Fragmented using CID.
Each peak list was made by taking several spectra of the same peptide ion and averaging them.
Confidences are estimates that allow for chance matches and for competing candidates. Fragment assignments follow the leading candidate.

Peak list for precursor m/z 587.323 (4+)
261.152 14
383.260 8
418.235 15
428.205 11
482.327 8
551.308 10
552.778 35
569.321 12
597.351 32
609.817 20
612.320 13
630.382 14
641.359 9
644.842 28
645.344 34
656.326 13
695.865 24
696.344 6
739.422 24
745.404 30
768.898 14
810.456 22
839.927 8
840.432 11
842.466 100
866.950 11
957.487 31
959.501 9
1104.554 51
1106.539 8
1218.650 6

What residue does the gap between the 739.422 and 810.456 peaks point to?
The gap is 71.034, which matches alanine (A), residue mass 71.037.

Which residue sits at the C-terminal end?
It is arginine (R).

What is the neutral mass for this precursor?
From (m/z − 1.00728) × 4 we get 2345.263 Da.

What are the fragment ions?
418.235 (y3 +DKR), 630.382 (y5 +LV), 745.404 (y6 +D), 842.466 (y7 +P), 957.487 (y8 +D), 1104.554 (y9 +F), 552.778 (y9(2+)), 644.842 (y11(2+) +AL), 768.898 (y13(2+) +FT), 839.927 (y15(2+) +AA), 383.260 (b4), 482.327 (b5 +V), 597.351 (b6 +D), 739.422 (b8 +AA), 810.456 (b9 +A), 866.950 (y16-NH3(2+)), 261.152 (int(LF)), 645.344 (y11(2+) M+1), 840.432 (y15(2+) M+1)

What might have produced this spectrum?
- VVAIVDAAAFTALFDPDLVDKR | 99%